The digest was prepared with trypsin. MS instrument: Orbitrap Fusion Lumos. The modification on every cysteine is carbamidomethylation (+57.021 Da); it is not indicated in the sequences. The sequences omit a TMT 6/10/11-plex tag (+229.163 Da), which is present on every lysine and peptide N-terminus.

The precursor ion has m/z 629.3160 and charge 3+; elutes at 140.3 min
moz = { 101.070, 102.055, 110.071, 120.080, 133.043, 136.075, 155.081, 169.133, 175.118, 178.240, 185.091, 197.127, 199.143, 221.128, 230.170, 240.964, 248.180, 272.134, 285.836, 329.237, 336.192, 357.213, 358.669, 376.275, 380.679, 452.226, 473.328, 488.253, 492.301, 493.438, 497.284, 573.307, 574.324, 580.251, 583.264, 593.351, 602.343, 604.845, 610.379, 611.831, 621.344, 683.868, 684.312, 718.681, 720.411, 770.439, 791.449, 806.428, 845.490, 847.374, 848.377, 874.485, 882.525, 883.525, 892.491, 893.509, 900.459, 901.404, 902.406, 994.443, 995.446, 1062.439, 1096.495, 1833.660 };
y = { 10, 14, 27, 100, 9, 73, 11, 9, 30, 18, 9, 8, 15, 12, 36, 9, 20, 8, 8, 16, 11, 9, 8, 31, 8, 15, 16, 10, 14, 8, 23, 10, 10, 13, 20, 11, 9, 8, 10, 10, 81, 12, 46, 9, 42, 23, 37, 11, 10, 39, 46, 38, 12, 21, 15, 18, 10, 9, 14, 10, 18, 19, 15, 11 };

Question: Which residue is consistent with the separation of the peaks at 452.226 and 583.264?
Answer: Difference 131.038, in line with methionine (M) (residue mass 131.040).

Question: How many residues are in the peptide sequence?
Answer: Length: 13 residues.

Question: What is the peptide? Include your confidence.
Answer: {"VYEVATFYTMYNR": "99%"}

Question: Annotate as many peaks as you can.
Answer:
120.08	immonium F
621.34	b3
136.08	immonium Y
684.31	y5
720.41	b4
847.37	y6
874.49	b6-H2O
791.45	b5
230.17	whole tag
175.12	y1
583.26	y4
329.24	b1
892.49	b6
452.23	y3
492.30	b2
102.06	immonium E
593.35	a3
994.44	y7
272.13	y2-NH3